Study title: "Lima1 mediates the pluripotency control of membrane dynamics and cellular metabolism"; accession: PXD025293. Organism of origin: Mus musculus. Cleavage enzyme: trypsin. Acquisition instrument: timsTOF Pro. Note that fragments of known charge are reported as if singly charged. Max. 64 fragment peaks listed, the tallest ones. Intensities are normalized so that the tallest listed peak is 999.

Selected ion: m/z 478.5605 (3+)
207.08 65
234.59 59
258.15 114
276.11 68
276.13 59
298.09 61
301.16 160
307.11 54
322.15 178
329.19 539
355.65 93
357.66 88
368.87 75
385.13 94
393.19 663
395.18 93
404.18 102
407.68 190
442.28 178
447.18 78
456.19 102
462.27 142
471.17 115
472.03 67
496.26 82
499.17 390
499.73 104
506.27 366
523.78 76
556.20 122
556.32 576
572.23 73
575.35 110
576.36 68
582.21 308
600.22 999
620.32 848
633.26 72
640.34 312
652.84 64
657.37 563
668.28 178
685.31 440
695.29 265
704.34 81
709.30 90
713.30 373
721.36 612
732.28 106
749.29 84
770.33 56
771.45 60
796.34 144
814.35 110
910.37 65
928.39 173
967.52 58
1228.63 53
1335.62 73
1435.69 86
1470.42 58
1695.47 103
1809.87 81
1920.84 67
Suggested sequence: SC[Carbamidomethyl]HNTLTNIAM[Oxidation]R [secure]
PTMs: carbamidomethylation on C2 and oxidation on M11
Molecular formula: C56H96N20O20S2
Calculated mass: 1432.6551 Da
Matched intensity: 71%
Bond coverage: 8 of 11
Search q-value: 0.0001
Organism: Mus musculus
Residues whose order the peaks leave open: S1-H3, M11-R12
Marked peaks:
207.08 65 ?
234.59 59 ?
258.15 114 y_2-CH4SO
276.11 68 ?
276.13 59 ?
298.09 61 int(C[Carbamidomethyl]H)
301.16 160 ?
307.11 54 ?
322.15 178 y_2
329.19 539 y_3-CH4SO
355.65 93 ?
357.66 88 ?
368.87 75 ?
385.13 94 b_3
393.19 663 y_3
395.18 93 ?
404.18 102 ?
407.68 190 b_7^2+
442.28 178 y_4-CH4SO
447.18 78 ?
456.19 102 b_8-NH3^2+
462.27 142 ?
471.17 115 a_4
472.03 67 ?
496.26 82 ?
499.17 390 b_4
499.73 104 ?
506.27 366 y_4
523.78 76 ?
556.20 122 ?
556.32 576 y_5-CH4SO
572.23 73 a_5
575.35 110 ?
576.36 68 ?
582.21 308 b_5-H2O
600.22 999 b_5
620.32 848 y_5
633.26 72 ?
640.34 312 ?
652.84 64 ?
657.37 563 y_6-CH4SO
668.28 178 ?
685.31 440 a_6
695.29 265 b_6-H2O
704.34 81 y_6-NH3
709.30 90 ?
713.30 373 b_6
721.36 612 y_6
732.28 106 ?
749.29 84 ?
770.33 56 ?
771.45 60 ?
796.34 144 b_7-H2O
814.35 110 b_7
910.37 65 ?
928.39 173 b_8
967.52 58 ?
1228.63 53 ?
1335.62 73 ?
1435.69 86 ?
1470.42 58 ?
1695.47 103 ?
1809.87 81 ?
1920.84 67 ?